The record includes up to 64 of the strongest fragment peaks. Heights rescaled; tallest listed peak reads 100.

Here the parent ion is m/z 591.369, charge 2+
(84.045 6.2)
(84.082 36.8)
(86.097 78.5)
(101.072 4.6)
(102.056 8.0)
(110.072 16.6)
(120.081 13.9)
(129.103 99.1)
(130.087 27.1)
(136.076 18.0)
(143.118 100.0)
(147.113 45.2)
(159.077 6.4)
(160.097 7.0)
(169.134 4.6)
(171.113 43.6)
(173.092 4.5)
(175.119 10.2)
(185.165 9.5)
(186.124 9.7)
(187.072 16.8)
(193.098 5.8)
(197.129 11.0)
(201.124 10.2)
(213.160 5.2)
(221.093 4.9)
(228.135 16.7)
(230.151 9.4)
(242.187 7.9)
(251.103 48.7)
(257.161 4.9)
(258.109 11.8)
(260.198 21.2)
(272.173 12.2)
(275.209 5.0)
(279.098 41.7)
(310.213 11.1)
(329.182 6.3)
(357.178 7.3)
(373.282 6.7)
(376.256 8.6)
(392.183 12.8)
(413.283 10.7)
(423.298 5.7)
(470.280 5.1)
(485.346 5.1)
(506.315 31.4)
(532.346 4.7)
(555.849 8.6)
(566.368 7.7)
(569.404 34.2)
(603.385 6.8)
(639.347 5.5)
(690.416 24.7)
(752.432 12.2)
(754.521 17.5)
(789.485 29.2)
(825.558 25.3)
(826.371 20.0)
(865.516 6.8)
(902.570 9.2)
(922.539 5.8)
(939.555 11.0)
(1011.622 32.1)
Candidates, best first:
* AVGEAGKPVILK (confidence 0.99)
Modified residues: none
Share of listed intensity explained: 67%
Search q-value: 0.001
Measured neutral mass: 1180.723 Da
Peak assignments:
84.045	imm. E-H2O
84.082	imm. K-NH3
86.097	imm. L/I
102.056	imm. E
129.103	y1-H2O
130.087	y1-NH3
143.118	a2
147.113	y1
159.077	int GE-CO
169.134	int PV-CO
171.113	b2
185.165	int VI-CO
186.124	int GK
187.072	int GE
197.129	int PV
213.160	int VI
228.135	b3
242.187	y2-H2O
257.161	int AGK
258.109	int GEA
260.198	y2
310.213	int PVI
329.182	a4
357.178	b4
373.282	y3
413.283	y8(2+)
423.298	int PVIL
506.315	y10(2+)
555.849	y11(2+)
569.404	y5
754.521	y7
825.558	y8
922.539	b10
1011.622	y10

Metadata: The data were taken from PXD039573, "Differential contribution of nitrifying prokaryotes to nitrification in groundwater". Recorded for this sample: material: groundwater filter biomass (0.2 µm); setting: karstic carbonate rock aquifer groundwater; extract: phenol-chloroform protein extract, in-gel tryptic digest. Proteins were proteolysed with trypsin. These are HCD spectra acquired on Q Exactive HF.